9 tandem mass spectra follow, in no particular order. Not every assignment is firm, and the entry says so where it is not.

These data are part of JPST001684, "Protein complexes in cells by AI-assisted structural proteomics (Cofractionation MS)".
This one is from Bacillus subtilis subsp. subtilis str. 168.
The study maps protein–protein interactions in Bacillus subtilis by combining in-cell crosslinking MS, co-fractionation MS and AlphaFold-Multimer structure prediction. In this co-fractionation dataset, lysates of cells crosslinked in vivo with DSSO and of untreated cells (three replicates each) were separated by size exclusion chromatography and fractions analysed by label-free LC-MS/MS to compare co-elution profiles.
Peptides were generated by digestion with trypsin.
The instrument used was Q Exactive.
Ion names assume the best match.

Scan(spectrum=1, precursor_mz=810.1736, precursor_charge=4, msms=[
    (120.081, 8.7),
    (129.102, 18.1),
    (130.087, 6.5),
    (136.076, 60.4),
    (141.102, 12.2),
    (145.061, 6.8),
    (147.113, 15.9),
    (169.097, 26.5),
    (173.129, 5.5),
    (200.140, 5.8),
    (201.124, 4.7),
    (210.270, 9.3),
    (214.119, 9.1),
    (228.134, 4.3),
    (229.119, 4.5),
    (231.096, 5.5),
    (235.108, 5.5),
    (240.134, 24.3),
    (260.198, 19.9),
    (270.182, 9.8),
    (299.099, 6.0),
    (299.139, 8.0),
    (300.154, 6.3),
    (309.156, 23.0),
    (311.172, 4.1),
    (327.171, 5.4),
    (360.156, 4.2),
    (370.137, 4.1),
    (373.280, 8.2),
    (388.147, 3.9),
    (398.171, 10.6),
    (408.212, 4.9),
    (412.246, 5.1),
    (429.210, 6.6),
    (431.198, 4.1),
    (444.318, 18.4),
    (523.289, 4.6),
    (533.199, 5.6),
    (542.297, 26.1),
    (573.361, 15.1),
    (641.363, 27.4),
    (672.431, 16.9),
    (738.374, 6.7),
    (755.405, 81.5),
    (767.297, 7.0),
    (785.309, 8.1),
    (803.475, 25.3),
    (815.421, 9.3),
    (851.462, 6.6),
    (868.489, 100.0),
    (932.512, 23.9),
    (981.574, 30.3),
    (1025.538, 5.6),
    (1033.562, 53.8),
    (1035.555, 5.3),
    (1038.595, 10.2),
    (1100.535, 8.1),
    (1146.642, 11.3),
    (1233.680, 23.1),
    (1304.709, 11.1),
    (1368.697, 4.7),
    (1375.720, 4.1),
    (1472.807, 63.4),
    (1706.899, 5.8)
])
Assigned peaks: 147.113 is y1; 260.198 is y2; 373.280 is y3; 444.318 is y4; 573.361 is y5; 672.431 is y6; 803.475 is y7; 932.512 is y8; 1033.562 is y9; 1146.642 is y10; 1233.680 is y11; 1304.709 is y12; 1472.807 is y14; 1706.899 is y16; 1100.535 is y21(2+); 429.210 is b5; 542.297 is b6; 641.363 is b7; 755.405 is b8; 868.489 is b9; 981.574 is b10; 1038.595 is b11; 129.102 is y1-H2O; 130.087 is y1-NH3; 169.097 is b2-NH3; 738.374 is b8-NH3; 851.462 is b9-NH3; 145.061 is GS internal; 173.129 is SL-CO internal; 200.140 is NL-CO internal; 201.124 is SL internal; 214.119 is VN internal; 228.134 is NL internal; 229.119 is VE internal; 231.096 is TE internal; 235.108 is AY internal; 240.134 is APA internal; 300.154 is GEI internal; 311.172 is APAA internal; 398.171 is AYY internal; 431.198 is MVEA internal; 136.076 is Imm-Y
Candidate peptides:
1. KGGGEIVNLLGN(+0.98)GSAYYAPAASLTEMVEAILK 0.90

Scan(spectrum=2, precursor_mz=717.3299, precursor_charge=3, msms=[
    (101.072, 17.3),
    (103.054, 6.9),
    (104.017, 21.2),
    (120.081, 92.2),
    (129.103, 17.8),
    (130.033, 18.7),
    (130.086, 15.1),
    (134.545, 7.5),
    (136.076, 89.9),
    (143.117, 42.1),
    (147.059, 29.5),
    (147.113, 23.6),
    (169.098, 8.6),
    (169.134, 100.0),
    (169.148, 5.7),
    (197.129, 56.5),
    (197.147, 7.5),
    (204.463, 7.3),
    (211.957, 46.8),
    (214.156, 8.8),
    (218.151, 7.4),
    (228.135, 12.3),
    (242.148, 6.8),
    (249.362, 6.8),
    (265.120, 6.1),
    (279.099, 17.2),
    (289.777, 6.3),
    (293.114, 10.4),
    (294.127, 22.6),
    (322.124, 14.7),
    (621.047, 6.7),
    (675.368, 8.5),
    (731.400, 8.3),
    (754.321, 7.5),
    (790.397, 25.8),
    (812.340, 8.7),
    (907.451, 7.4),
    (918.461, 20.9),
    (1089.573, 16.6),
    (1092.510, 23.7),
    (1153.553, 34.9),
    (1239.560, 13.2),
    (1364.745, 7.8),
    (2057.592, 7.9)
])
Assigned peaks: 147.113 is y1; 675.368 is y6; 790.397 is y7; 918.461 is y8; 1092.510 is y9; 1239.560 is y10; 279.099 is b2; 812.340 is b6; 129.103 is y1-H2O; 130.086 is y1-NH3; 101.072 is Imm-Q; 120.081 is Imm-F; 136.076 is Imm-Y
Candidate peptides:
1. YDYEQLVFC[+71.0371]QDE[+14.0157]QSGLK 0.35

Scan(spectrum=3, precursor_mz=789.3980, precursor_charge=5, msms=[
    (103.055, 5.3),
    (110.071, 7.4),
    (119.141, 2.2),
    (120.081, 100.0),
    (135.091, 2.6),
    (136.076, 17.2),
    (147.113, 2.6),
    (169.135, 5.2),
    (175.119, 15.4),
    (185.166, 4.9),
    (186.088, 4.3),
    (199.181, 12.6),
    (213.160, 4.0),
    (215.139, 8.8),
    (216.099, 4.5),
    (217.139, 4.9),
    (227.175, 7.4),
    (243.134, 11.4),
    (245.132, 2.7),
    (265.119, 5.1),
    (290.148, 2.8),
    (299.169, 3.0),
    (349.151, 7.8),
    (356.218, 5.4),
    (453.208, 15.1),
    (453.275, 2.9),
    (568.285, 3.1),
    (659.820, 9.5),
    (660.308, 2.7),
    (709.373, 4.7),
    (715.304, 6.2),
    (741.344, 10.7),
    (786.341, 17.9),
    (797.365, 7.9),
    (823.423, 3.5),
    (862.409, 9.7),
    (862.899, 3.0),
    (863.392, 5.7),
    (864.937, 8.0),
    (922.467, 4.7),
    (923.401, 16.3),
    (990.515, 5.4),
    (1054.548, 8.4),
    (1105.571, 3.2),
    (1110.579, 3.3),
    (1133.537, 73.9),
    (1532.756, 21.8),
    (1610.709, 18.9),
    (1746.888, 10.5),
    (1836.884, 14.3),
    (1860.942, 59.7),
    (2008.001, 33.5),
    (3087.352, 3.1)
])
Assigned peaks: 175.119 is y1; 290.148 is y2; 453.208 is y3; 715.304 is y5; 786.341 is y6; 923.401 is y7; 1133.537 is y9; 659.820 is y11(2+); 741.344 is y12(2+); 1610.709 is y13; 862.409 is y14(2+); 1836.884 is y15; 245.132 is b2; 990.515 is b9; 1105.571 is b10; 709.373 is b13(2+); 1532.756 is b14; 823.423 is b15(2+); 1746.888 is b16; 1860.942 is b17; 2008.001 is b18; 1110.579 is b20(2+); 349.151 is y5-H2O(2+); 797.365 is y13-NH3(2+); 864.937 is b16-H2O(2+); 922.467 is b17-NH3(2+); 217.139 is a2; 185.166 is VL-CO internal; 186.088 is NA internal; 199.181 is LL-CO internal; 213.160 is VL internal; 215.139 is IT internal; 216.099 is TN internal; 227.175 is LL internal; 243.134 is LE internal; 356.218 is LLE internal; 110.071 is Imm-H; 120.081 is Imm-F; 136.076 is Imm-Y
Candidate peptides:
1. LMNAGIRPHN(+0.98)NVVDITNFVLLEYGQPLHAFDYDR 0.50
2. LMN(+0.98)AGIRPHNNVVDITNFVLLEYGQPLHAFDYDR 0.20
3. LMNAGIRPHNN(+0.98)VVDITNFVLLEYGQPLHAFDYDR 0.20
The fragments leave the site open.

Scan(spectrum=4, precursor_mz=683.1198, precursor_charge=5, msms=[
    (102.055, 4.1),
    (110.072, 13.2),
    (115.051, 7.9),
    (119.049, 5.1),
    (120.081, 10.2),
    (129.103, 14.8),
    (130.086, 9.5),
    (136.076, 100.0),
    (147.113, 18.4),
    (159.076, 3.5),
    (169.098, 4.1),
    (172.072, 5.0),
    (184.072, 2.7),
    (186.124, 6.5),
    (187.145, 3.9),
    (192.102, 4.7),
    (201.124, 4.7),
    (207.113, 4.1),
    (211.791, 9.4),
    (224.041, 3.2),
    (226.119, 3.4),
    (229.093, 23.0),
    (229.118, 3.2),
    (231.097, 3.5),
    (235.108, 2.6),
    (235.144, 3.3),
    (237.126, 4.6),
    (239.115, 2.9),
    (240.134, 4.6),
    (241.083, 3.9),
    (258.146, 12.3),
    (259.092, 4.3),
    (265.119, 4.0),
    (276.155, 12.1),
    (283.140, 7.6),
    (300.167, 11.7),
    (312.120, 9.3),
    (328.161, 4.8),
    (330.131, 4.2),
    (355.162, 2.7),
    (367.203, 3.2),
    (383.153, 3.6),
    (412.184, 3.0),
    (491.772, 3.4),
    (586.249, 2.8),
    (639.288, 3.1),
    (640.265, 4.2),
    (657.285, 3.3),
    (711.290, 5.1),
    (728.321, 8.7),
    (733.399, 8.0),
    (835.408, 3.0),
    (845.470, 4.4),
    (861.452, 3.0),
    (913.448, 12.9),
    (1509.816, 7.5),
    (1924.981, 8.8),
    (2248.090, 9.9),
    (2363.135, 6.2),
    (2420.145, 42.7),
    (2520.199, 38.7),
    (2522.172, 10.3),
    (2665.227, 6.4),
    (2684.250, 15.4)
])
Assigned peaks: 147.113 is y1; 276.155 is y2; 845.470 is y7; 491.772 is y8(2+); 1509.816 is y13; 913.448 is y16(2+); 1924.981 is y17; 2248.090 is y20; 2363.135 is y21; 2420.145 is y22; 2684.250 is y24; 115.051 is b2; 229.093 is b3; 328.161 is b4; 586.249 is b6; 657.285 is b7; 728.321 is b8; 129.103 is y1-H2O; 130.086 is y1-NH3; 258.146 is y2-H2O; 640.265 is b7-NH3; 711.290 is b8-NH3; 300.167 is a4; 159.076 is TG internal; 172.072 is GN internal; 201.124 is VE-CO internal; 207.113 is AY-CO internal; 229.118 is VE internal; 231.097 is EE-CO internal; 235.108 is AY internal; 237.126 is YT-CO internal; 241.083 is EE-H2O internal; 259.092 is EE internal; 265.119 is YT internal; 312.120 is EEA-H2O internal; 330.131 is EEA internal; 102.055 is Imm-E; 110.072 is Imm-H; 120.081 is Imm-F; 136.076 is Imm-Y
Candidate peptides:
1. GGNVEEAAYTGDGEHVNSDFLN(-17.03)GLHKQEAIEK 0.55
2. GGNVEEAAYTGDGEHVN(-17.03)SDFLNGLHKQEAIEK 0.15
The fragments leave the site open.

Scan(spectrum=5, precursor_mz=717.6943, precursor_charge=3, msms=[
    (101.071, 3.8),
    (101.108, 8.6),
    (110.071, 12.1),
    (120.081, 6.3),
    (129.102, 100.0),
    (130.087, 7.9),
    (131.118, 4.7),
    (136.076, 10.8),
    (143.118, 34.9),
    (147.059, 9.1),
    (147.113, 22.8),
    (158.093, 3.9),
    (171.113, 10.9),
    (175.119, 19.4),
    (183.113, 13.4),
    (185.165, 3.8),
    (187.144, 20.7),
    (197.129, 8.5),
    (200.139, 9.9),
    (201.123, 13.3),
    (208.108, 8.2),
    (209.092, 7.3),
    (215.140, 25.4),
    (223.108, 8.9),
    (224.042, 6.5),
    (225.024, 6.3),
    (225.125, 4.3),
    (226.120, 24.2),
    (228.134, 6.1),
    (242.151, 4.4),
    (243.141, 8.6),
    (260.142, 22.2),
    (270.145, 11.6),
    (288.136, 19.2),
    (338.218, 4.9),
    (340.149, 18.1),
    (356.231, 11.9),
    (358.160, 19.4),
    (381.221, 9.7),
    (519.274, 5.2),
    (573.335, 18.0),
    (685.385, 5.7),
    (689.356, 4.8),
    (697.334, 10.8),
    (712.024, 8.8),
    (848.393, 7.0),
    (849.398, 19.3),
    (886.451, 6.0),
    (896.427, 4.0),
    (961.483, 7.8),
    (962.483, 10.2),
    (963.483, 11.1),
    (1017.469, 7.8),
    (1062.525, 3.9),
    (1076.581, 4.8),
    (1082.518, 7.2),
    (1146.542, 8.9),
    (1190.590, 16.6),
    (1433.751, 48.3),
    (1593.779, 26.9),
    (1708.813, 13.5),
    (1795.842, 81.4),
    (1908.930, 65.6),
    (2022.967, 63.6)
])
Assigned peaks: 175.119 is y1; 573.335 is y5; 689.356 is y12(2+); 1593.779 is y14; 1708.813 is y15; 1795.842 is y16; 1908.930 is y17; 2022.967 is y18; 243.141 is b2; 356.231 is b3; 158.093 is y1-NH3; 226.120 is b2-NH3; 338.218 is b3-H2O; 101.108 is a1; 712.024 is p-NH3(3+); 120.081 is Imm-F
Candidate peptides:
1. KNISDSEAEVSRFDE(+14.02)AIAR 0.35

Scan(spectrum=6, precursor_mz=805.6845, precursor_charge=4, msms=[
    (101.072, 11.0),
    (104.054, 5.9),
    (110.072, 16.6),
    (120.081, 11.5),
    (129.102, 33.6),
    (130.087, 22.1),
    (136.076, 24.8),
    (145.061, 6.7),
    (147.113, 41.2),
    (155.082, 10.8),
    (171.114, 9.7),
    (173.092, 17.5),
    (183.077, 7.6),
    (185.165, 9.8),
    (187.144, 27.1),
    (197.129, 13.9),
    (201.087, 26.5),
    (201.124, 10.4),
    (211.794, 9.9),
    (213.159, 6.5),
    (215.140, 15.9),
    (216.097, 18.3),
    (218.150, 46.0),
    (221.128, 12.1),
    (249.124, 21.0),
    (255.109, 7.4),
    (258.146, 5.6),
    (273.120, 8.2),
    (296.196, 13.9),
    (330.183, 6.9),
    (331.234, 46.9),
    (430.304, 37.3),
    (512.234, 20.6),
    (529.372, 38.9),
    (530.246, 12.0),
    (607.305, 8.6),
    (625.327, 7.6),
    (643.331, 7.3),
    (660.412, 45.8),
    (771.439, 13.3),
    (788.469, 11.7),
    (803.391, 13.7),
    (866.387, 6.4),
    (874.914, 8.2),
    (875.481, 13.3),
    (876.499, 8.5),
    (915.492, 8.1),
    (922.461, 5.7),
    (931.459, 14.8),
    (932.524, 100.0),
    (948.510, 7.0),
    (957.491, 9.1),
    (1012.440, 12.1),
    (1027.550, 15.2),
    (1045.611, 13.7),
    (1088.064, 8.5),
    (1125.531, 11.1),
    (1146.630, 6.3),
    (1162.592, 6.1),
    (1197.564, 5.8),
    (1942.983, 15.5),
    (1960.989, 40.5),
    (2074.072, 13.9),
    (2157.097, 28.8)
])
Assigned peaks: 147.113 is y1; 218.150 is y2; 331.234 is y3; 430.304 is y4; 529.372 is y5; 660.412 is y6; 788.469 is y7; 932.524 is y9; 1045.611 is y10; 201.087 is b2; 530.246 is b5; 643.331 is b6; 957.491 is b9; 803.391 is b15(2+); 874.914 is b16(2+); 931.459 is b17(2+); 1960.989 is b18; 2074.072 is b19; 1088.064 is b20(2+); 129.102 is y1-H2O; 130.087 is y1-NH3; 201.124 is y2-NH3; 915.492 is y9-NH3; 183.077 is b2-H2O; 512.234 is b5-H2O; 922.461 is b17-H2O(2+); 1942.983 is b18-H2O; 2157.097 is b20-H2O; 173.092 is a2; 145.061 is GS internal; 155.082 is GP internal; 171.114 is LG internal; 185.165 is LV-CO internal; 187.144 is TL-CO internal; 197.129 is TL-H2O internal; 213.159 is LV internal; 215.140 is TL internal; 216.097 is SQ internal; 255.109 is GSQ-H2O internal; 258.146 is LGS internal; 273.120 is GSQ internal; 330.183 is MVV internal; 101.072 is Imm-Q; 104.054 is Imm-M; 110.072 is Imm-H
Candidate peptides:
1. EAIDTLKGEGPEDLHE(+14.02)LVLTLGSQMVVLAK 0.85

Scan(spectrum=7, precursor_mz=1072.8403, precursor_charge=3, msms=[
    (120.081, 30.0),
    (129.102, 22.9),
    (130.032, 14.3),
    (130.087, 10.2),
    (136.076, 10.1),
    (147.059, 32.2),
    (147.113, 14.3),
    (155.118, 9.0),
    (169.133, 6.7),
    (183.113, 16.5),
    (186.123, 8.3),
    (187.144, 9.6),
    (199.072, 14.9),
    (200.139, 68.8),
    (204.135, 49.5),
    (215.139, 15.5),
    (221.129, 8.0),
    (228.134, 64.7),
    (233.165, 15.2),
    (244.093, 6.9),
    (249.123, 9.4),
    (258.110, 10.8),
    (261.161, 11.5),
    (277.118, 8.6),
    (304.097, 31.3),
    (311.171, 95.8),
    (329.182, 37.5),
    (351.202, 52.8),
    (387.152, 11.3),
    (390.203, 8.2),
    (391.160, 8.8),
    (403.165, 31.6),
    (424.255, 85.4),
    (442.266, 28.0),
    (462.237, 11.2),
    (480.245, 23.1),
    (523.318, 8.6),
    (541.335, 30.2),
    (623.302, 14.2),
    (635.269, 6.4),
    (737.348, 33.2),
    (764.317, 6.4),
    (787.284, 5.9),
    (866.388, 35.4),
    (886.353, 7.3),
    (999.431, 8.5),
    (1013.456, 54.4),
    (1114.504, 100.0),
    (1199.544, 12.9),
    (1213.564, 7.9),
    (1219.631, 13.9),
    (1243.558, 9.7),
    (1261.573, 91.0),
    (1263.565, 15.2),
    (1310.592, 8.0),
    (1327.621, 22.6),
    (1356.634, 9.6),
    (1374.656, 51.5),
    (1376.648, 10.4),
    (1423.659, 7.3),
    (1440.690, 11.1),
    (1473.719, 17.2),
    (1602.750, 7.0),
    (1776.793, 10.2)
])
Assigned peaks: 147.113 is y1; 204.135 is y2; 351.202 is y3; 480.245 is y4; 623.302 is y5; 737.348 is y6; 866.388 is y7; 1013.456 is y8; 1114.504 is y9; 1261.573 is y10; 1374.656 is y11; 1473.719 is y12; 228.134 is b2; 329.182 is b3; 442.266 is b4; 541.335 is b5; 1199.544 is b11; 1327.621 is b12; 1440.690 is b13; 129.102 is y1-H2O; 130.087 is y1-NH3; 186.123 is y2-H2O; 462.237 is y4-H2O; 1243.558 is y10-H2O; 311.171 is b3-H2O; 424.255 is b4-H2O; 1310.592 is b12-NH3; 1423.659 is b13-NH3; 200.139 is a2; 187.144 is IT-CO internal; 215.139 is IT internal; 221.129 is FT-CO internal; 233.165 is LF-CO internal; 244.093 is DQ internal; 249.123 is FT internal; 258.110 is EQ internal; 261.161 is LF internal; 277.118 is FE internal; 304.097 is C[+71.0371]E internal; 387.152 is ENE[+14.0157] internal; 391.160 is FEN internal; 403.165 is C[+71.0371]EV internal; 120.081 is Imm-F
Candidate peptides:
1. NITIVDDQGNEQLC[+71.0371]EVLFTFENE[+14.0157]EFGK 0.40

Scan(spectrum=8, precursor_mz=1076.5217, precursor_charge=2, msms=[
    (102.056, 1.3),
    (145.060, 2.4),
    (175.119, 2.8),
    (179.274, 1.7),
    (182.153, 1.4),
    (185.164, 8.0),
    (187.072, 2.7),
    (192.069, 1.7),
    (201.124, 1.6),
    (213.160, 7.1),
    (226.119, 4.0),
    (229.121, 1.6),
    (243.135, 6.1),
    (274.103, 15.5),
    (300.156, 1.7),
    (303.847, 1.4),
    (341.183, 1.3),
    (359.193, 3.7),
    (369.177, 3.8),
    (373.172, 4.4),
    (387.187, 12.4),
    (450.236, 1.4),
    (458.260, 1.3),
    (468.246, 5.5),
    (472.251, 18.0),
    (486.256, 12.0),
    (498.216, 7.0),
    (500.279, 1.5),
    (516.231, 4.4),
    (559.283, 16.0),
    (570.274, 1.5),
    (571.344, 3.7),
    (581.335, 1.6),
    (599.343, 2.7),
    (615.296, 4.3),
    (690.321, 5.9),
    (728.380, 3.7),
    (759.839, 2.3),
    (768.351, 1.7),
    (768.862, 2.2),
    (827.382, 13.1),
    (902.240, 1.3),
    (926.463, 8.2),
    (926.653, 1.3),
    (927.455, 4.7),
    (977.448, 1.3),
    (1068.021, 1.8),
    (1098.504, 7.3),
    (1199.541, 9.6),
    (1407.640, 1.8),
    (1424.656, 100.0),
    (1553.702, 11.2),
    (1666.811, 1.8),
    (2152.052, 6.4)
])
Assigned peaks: 175.119 is y1; 472.251 is y4; 559.283 is y5; 690.321 is y6; 827.382 is y7; 1098.504 is y10; 1199.541 is y11; 1424.656 is y13; 1553.702 is y14; 213.160 is b2; 486.256 is b5; 599.343 is b6; 728.380 is b7; 1407.640 is y13-NH3; 768.351 is y14-H2O(2+); 468.246 is b5-H2O; 581.335 is b6-H2O; 185.164 is a2; 458.260 is a5; 571.344 is a6; 145.060 is SG internal; 187.072 is GE internal; 201.124 is LS internal; 226.119 is PQ internal; 243.135 is EI internal; 274.103 is SGE internal; 300.156 is GEI internal; 373.172 is TGDV internal; 387.187 is LSGE internal; 102.056 is Imm-E
Candidate peptides:
1. VLSGEIEPQTGDVHMSPGE(+14.02)R 0.85

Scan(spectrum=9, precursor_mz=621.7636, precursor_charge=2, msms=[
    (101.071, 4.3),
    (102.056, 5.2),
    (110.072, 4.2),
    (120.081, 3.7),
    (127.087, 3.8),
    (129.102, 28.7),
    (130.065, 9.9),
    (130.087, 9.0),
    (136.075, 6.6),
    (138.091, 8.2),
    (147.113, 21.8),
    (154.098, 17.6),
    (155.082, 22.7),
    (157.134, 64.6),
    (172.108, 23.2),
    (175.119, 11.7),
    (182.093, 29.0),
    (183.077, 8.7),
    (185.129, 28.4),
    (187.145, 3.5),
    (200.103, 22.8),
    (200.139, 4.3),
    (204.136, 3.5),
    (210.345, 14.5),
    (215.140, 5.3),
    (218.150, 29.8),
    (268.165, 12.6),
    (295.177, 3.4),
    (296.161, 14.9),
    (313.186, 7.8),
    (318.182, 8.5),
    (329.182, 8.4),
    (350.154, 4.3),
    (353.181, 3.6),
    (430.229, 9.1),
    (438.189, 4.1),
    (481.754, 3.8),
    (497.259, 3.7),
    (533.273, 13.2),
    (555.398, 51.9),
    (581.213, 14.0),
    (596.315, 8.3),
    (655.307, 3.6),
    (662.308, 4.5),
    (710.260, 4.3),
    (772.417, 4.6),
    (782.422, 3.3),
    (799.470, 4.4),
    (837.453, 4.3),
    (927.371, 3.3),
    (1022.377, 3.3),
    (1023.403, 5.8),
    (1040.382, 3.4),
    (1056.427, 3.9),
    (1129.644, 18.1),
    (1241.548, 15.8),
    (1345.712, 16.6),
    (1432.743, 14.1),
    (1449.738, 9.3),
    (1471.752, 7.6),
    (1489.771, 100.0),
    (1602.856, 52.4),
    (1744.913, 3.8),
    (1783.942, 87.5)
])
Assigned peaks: 147.113 is y1; 218.150 is y2; 533.273 is y4; 185.129 is b2; 581.213 is b6; 710.260 is b7; 129.102 is y1-H2O; 130.087 is y1-NH3; 200.139 is y2-H2O; 329.182 is y3-H2O; 1040.382 is y9-H2O; 296.161 is b3-H2O; 353.181 is b4-H2O; 157.134 is a2; 102.056 is Imm-E
Candidate peptides:
1. ALEGDAEWEAK and an aluminium ion in place of three protons (+23.958 Da), position not fixed by the fragments 0.90